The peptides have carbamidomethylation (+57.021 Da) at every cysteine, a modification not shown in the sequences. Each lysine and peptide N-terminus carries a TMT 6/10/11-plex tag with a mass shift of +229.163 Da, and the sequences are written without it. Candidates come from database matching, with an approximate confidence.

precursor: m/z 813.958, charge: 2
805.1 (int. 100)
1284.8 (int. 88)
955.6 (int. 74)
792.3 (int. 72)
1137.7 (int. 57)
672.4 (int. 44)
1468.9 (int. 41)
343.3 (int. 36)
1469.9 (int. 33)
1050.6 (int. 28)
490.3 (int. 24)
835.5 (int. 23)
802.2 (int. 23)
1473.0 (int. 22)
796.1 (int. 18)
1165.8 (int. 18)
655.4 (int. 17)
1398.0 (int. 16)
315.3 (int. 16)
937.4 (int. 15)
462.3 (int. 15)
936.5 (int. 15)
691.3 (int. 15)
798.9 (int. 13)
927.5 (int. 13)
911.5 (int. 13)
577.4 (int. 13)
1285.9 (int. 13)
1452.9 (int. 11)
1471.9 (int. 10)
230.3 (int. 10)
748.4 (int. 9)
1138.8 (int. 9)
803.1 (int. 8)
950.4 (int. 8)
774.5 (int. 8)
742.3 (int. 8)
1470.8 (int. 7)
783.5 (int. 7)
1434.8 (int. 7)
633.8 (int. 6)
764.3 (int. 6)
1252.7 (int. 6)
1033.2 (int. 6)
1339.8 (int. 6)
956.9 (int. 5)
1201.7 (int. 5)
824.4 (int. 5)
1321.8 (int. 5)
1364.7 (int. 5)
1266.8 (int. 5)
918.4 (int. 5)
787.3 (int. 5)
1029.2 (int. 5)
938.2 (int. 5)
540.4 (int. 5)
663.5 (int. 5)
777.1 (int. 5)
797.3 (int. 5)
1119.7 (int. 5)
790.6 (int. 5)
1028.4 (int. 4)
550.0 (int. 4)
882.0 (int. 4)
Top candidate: LFSNTYPLSSLR (confident)
Molecular formula: C72[13C]4H120N17[15N]O21
Theoretical neutral mass: 1625.8980 Da
Intensity explained: 71%
Bonds covered: 10 of 11
Taxon: Paratrimastix pyriformis
Order taken from the database: P7-L8
Explained peaks:
672.4: y6
835.5: y7
936.5: y8
1050.6: y9
1137.7: y10
1284.8: y11
343.3: b1
490.3: b2
577.4: b3
691.3: b4
792.3: b5
955.6: b6
1165.8: b8
1252.7: b9
1339.8: b10
1452.9: b11
655.4: y6-17
918.4: y8-18
1119.7: y10-18
1266.8: y11-18
633.8: y11-18^2
774.5: b5-18
937.4: b6-18
1321.8: b10-18
1434.8: b11-18
315.3: a1
663.5: a4
764.3: a5
927.5: a6
462.3: y4 or a2
805.1: precursor-18^2
938.2: b6-18 iso1
1138.8: y10 iso1
1285.9: y11 iso1

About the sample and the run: organism=Paratrimastix pyriformis. Experimental condition: material: cells; tmt channels: differential centrifugation subcellular fractions (LOPIT). The peptides result from digestion with trypsin. Data were collected with CID fragmentation on Orbitrap Fusion. Expect fragment mass errors of up to 0.5 m/z.